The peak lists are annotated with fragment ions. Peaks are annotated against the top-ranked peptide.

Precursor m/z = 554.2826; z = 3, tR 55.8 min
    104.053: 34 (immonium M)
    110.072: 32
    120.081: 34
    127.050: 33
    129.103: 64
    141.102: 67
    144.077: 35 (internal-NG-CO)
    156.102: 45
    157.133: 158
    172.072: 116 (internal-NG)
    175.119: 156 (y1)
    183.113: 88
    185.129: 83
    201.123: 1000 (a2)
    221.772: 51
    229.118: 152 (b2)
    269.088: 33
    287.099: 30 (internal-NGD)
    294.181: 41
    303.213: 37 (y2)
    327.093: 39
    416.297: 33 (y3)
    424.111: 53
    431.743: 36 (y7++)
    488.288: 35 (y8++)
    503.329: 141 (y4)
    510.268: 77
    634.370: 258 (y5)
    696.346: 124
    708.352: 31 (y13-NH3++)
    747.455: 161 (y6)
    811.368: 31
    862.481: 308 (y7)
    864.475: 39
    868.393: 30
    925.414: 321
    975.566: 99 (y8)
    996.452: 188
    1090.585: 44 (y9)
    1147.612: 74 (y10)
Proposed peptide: DLNGNGDIDIMSLKR
Confidence: very strong, 99%
Mods: none
Precursor mass error: +0.6 ppm
Share of listed intensity explained: 63%
Cleavages seen: 11 of 14
Residues whose order the peaks leave open: D1-L2, N3-N5

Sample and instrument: organism=Homo sapiens. The sample: material: liver tissue; method: LC-MS/MS, Q Exactive HF. The method of fragmentation was HCD.